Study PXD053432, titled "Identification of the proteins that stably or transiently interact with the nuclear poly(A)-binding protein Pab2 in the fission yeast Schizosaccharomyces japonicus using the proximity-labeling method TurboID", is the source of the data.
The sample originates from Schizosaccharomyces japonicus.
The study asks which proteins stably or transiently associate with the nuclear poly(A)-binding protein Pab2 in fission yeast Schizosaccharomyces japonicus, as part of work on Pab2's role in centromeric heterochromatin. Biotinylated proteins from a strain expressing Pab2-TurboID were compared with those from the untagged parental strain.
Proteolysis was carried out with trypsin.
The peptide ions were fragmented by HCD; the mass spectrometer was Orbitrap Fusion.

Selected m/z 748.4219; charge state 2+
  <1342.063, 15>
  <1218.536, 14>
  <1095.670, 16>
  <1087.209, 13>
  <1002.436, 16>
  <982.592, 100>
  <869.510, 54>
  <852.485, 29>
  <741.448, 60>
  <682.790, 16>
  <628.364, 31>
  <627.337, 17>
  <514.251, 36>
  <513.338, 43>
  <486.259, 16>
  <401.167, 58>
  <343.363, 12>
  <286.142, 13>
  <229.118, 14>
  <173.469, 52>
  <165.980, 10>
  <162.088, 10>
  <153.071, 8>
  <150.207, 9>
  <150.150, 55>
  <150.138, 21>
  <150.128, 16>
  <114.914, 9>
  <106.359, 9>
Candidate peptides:
1. GDLDILQIDGPVLK: 99%
PTMs: none
Elemental formula: C67H114N16O22
Protein match: Phosphoadenosine phosphosulfate reductase (met16, B6K5T4)
Protein positions: 162-175
Observed mass: 1494.829 Da
Peak assignments:
internal DL: 229.12
b3: 286.14
b4: 401.17
a5: 486.26
y5: 513.34
b5: 514.25
b6: 627.34
y6: 628.36
y7: 741.45
y8-NH3: 852.49
y8: 869.51
y9: 982.59
y10: 1095.67